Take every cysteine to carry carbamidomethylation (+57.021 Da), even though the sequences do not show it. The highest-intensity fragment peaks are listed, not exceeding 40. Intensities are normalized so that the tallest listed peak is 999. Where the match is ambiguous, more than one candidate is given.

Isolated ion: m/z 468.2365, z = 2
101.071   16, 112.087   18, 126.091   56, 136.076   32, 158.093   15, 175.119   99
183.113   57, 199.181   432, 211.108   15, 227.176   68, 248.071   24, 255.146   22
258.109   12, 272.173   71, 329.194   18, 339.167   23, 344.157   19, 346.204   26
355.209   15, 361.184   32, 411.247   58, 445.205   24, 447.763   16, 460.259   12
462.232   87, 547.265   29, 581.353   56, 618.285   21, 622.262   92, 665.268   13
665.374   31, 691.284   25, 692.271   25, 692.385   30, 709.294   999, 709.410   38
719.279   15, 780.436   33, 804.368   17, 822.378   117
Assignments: y1 at 175.119, y3 at 361.184, y4 at 462.232, y5 at 622.262, y6 at 709.294, y7 at 822.378, b2 at 227.176, y1-17 at 158.093, y3-17 at 344.157, y4-17 at 445.205, y6-18 at 691.284, y6-17 at 692.271, y7-18 at 804.368, a2 at 199.181, internal SC at 248.071, immonium R-17 at 112.087
Best candidate: LISCTGER
ID confidence: confident, 99%
Modifications: only the fixed ones | Formula: C37H66N12O14S | Mass error: +4.5 ppm | Explained intensity: 74% | Cleavages seen: 6 of 7 | Protein: Protein-lysine N-methyltransferase EFM5 (EFM5, P53200) | Position in protein: 197-204 | Organism: Saccharomyces cerevisiae

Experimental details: The sample under study is from Saccharomyces cerevisiae. Sample conditions: material: cells; medium: medium lacking leucine and uracil. Digestion enzyme: trypsin. The instrument in this experiment was Orbitrap Eclipse; ions were fragmented by HCD.